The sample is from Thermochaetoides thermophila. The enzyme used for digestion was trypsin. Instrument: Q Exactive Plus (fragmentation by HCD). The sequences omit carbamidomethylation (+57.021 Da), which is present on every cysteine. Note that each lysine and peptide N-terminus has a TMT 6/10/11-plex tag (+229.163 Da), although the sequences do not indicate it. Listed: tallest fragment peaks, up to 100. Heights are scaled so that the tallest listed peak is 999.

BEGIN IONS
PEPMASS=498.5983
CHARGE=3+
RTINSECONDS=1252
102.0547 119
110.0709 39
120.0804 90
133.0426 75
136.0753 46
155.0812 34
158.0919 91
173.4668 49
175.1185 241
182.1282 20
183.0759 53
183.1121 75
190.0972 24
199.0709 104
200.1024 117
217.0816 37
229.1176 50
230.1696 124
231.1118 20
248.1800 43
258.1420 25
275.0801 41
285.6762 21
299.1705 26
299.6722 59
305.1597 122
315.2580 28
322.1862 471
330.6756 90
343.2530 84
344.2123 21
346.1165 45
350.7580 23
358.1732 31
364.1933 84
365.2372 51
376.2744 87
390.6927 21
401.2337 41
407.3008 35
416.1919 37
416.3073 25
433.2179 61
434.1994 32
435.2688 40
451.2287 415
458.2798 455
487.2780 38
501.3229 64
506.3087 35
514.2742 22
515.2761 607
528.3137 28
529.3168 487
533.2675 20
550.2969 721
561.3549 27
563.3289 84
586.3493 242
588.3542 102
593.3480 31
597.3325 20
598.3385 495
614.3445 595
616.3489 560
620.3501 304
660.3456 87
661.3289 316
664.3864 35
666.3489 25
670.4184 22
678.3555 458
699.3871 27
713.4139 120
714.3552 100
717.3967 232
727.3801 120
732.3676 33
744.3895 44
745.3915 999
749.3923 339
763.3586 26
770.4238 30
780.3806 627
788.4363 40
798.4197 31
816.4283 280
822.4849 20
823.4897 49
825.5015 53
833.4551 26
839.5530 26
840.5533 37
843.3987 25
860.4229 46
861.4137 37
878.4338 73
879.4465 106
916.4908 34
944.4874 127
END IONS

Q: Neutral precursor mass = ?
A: In daltons, 1492.773, from (m/z − 1.00728) × 3.

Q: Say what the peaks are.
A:
y1 +R 175.1185
y2 +F 322.1862
y3 +E 451.2287
y4 +V 550.2969
y5 +Q 678.3555
y6 +A 749.3923
y7 +E 878.4338
b1 +L 343.2530
b2 +D 458.2798
b3 +A 529.3168
b4 +S 616.3489
b5 +E 745.3915
b6 +A 816.4283
b7 +Q 944.4874
y1-NH3 158.0919
y2-NH3 305.1597
y3-H2O 433.2179
y3-NH3 434.1994
y4-NH3 533.2675
y5-H2O 660.3456
y5-NH3 661.3289
y5-H2O++ 330.6756
y6-NH3 732.3676
y7-H2O 860.4229
y7-NH3 861.4137
b4-H2O 598.3385
b5-H2O 727.3801
b6-H2O 798.4197
a1 315.2580
a3 501.3229
a4 588.3542
a5 717.3967
a6 788.4363
a7 916.4908
SE-H2O internal 199.0709
AQ internal 200.1024
SE internal 217.0816
VE internal 229.1176
AQV internal 299.1705
immonium E 102.0547
immonium F 120.0804
whole tag 230.1696

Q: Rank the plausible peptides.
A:
* LDASEAQVEFR (prob. 99%)

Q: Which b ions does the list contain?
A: b1, b2, b3, b4, b5, b6 and b7.

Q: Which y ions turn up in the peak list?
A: y1, y2, y3, y4, y5, y6 and y7.

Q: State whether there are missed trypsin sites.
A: No.

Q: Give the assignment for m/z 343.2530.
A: The peak at m/z 343.2530 belongs to b1, i.e. the first residue (L), charge 1+.